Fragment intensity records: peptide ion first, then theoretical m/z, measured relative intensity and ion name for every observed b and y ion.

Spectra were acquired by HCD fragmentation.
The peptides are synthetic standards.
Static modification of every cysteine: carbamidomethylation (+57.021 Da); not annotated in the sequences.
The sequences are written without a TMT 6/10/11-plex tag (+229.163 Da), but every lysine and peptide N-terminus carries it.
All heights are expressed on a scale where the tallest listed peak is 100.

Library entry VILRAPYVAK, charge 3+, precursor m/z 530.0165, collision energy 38
mz 329.2386 abund 32 = b1
mz 356.2576 abund 100 = b4^2+
mz 376.2757 abund 54 = y1
mz 391.7761 abund 19 = b5^2+
mz 403.7523 abund 11 = y5^2+
mz 439.2709 abund 3 = y6^2+
mz 440.3025 abund 3 = b6^2+
mz 442.3227 abund 39 = b2
mz 447.3128 abund 100 = y2
mz 517.3214 abund 3 = y7^2+
mz 521.8342 abund 16 = b7^2+
mz 546.3813 abund 73 = y3
mz 555.4067 abund 25 = b3
mz 571.3684 abund 13 = b8^2+
mz 573.8635 abund 11 = y8^2+
mz 606.8870 abund 14 = b9^2+
mz 630.4055 abund 42 = y9^2+
mz 709.4446 abund 32 = y4
mz 711.5079 abund 4 = b4
mz 806.4974 abund 52 = y5
mz 877.5345 abund 19 = y6

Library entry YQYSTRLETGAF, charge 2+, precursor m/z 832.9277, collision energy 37
mz 166.0863 abund 42 = y1
mz 237.1234 abund 21 = y2
mz 393.2336 abund 74 = b1
mz 514.7718 abund 63 = b6^2+
mz 521.2921 abund 84 = b2
mz 571.3138 abund 5 = b7^2+
mz 635.8351 abund 58 = b8^2+
mz 684.3555 abund 68 = b3
mz 686.3589 abund 21 = b9^2+
mz 714.8697 abund 47 = b10^2+
mz 750.3882 abund 47 = b11^2+
mz 771.3875 abund 74 = b4
mz 793.4203 abund 16 = y7
mz 872.4351 abund 37 = b5
mz 894.4680 abund 16 = y8
mz 981.5000 abund 42 = y9
mz 1144.5634 abund 68 = y10
mz 1270.6630 abund 11 = b8
mz 1272.6219 abund 100 = y11

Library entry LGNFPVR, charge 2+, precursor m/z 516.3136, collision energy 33
mz 175.1190 abund 100 = y1
mz 274.1874 abund 1 = y2
mz 343.2543 abund 20 = b1
mz 371.2401 abund 11 = y3
mz 400.2757 abund 6 = b2
mz 514.3187 abund 50 = b3
mz 518.3085 abund 7 = y4
mz 632.3515 abund 4 = y5
mz 661.3871 abund 85 = b4
mz 689.3729 abund 30 = y6
mz 758.4398 abund 7 = b5
mz 857.5082 abund 29 = b6

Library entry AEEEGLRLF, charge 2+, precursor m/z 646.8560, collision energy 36
mz 166.0863 abund 10 = y1
mz 279.1703 abund 10 = y2
mz 301.2073 abund 18 = b1
mz 430.2499 abund 27 = b2
mz 435.2714 abund 7 = y3
mz 507.7745 abund 93 = b7^2+
mz 548.3555 abund 3 = y4
mz 559.2925 abund 46 = b3
mz 564.3165 abund 11 = b8^2+
mz 605.3770 abund 50 = y5
mz 688.3351 abund 52 = b4
mz 734.4196 abund 33 = y6
mz 745.3566 abund 100 = b5
mz 858.4406 abund 43 = b6
mz 863.4622 abund 32 = y7
mz 992.5048 abund 27 = y8

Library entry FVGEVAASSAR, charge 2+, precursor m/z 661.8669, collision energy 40
mz 175.1190 abund 25 = y1
mz 246.1561 abund 5 = y2
mz 333.1881 abund 3 = y3
mz 377.2386 abund 32 = b1
mz 420.2201 abund 3 = y4
mz 476.3070 abund 11 = b2
mz 491.2572 abund 3 = y5
mz 533.3285 abund 5 = b3
mz 562.2944 abund 4 = y6
mz 661.3628 abund 13 = y7
mz 662.3711 abund 100 = b4
mz 761.4395 abund 20 = b5
mz 832.4766 abund 14 = b6
mz 847.4268 abund 17 = y9
mz 903.5137 abund 7 = b7
mz 946.4952 abund 15 = y10
mz 990.5458 abund 3 = b8

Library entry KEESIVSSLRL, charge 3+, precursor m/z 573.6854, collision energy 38
mz 132.1019 abund 8 = y1
mz 288.2030 abund 6 = y2
mz 294.2177 abund 14 = b1^2+
mz 358.7390 abund 42 = b2^2+
mz 401.2871 abund 5 = y3
mz 423.2603 abund 60 = b3^2+
mz 466.7763 abund 69 = b4^2+
mz 488.3191 abund 8 = y4
mz 502.2928 abund 2 = y9^2+
mz 523.3184 abund 100 = b5^2+
mz 572.8525 abund 76 = b6^2+
mz 575.3511 abund 34 = y5
mz 587.4281 abund 2 = b1
mz 616.3685 abund 50 = b7^2+
mz 659.8846 abund 45 = b8^2+
mz 674.4196 abund 39 = y6
mz 716.4266 abund 26 = b9^2+
mz 787.5036 abund 11 = y7
mz 845.5133 abund 2 = b3
mz 874.5356 abund 23 = y8
mz 932.5453 abund 3 = b4
mz 1003.5782 abund 11 = y9
mz 1045.6294 abund 3 = b5
mz 1132.6208 abund 10 = y10

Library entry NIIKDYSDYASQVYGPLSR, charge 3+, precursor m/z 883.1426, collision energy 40
mz 175.1190 abund 33 = y1
mz 262.1510 abund 6 = y2
mz 344.2131 abund 59 = b1
mz 375.2350 abund 1 = y3
mz 457.2972 abund 46 = b2
mz 464.3232 abund 6 = b4^2+
mz 472.2878 abund 14 = y4
mz 521.8367 abund 77 = b5^2+
mz 529.3093 abund 27 = y5
mz 570.3813 abund 27 = b3
mz 603.3683 abund 12 = b6^2+
mz 646.8843 abund 10 = b7^2+
mz 692.3726 abund 31 = y6
mz 704.3978 abund 100 = b8^2+
mz 785.9295 abund 25 = b9^2+
mz 791.4410 abund 18 = y7
mz 821.4481 abund 26 = b10^2+
mz 864.9641 abund 17 = b11^2+
mz 919.4996 abund 13 = y8
mz 928.9933 abund 20 = b12^2+
mz 978.5276 abund 6 = b13^2+
mz 1006.5316 abund 26 = y9
mz 1039.5232 abund 8 = y16^2+
mz 1042.6661 abund 7 = b5
mz 1077.5687 abund 19 = y10
mz 1088.5699 abund 2 = b15^2+
mz 1096.0653 abund 5 = y17^2+
mz 1152.6073 abund 5 = y18^2+
mz 1193.6384 abund 2 = b17^2+
mz 1237.1544 abund 4 = b18^2+
mz 1240.6321 abund 56 = y11
mz 1355.6591 abund 8 = y12
mz 1407.7885 abund 4 = b8
mz 1442.6910 abund 11 = y13
mz 1605.7544 abund 19 = y14
mz 1720.7812 abund 6 = y15